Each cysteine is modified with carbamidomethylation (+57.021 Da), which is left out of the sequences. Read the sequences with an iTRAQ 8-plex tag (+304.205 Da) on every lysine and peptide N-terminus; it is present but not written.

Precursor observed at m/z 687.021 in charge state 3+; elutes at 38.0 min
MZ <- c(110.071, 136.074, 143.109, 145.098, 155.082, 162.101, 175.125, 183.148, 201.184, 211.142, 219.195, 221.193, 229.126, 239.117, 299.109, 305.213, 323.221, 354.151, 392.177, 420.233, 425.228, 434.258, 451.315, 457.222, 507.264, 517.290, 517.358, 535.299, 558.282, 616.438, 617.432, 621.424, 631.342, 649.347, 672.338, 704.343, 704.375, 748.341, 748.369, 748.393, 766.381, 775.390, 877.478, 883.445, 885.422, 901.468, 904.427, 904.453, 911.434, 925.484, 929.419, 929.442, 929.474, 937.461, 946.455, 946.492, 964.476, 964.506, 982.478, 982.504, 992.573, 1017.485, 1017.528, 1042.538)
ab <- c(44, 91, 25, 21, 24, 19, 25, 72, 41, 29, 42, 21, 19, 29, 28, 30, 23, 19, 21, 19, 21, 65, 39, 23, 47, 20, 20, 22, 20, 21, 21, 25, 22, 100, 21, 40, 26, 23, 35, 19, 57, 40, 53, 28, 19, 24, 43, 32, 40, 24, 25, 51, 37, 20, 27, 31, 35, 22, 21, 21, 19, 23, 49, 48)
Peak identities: 136.074: Imm-Y, 305.213: cleaved tag, 392.177: y3, 507.264: b2, 704.343: y6, 748.369: b5-H2O, 766.381: b5, 775.390: y7, 904.427: y8, 911.434: b6-H2O, 929.442: b6, 1017.528: y9, 1042.538: b7
Candidate: SDTGTYIIEAVNVCGR
ID confidence: 0.99
Modified residues: only the fixed ones | Calculated monoisotopic mass: 2058.0359 Da | Intensity explained: 29% | Protein match: Titin (TTN, A0ABI8A553) | Location: 15899-15914 | Residues whose order the peaks leave open: S1-D2, T3-T5, V11-V13, C14-R16

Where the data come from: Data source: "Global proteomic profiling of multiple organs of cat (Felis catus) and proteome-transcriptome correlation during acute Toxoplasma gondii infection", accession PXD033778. The sample originates from Felis catus. Sample conditions: time: 7 days post-infection. Protein digestion was performed with trypsin. What were the spectra measured on? TripleTOF 5600.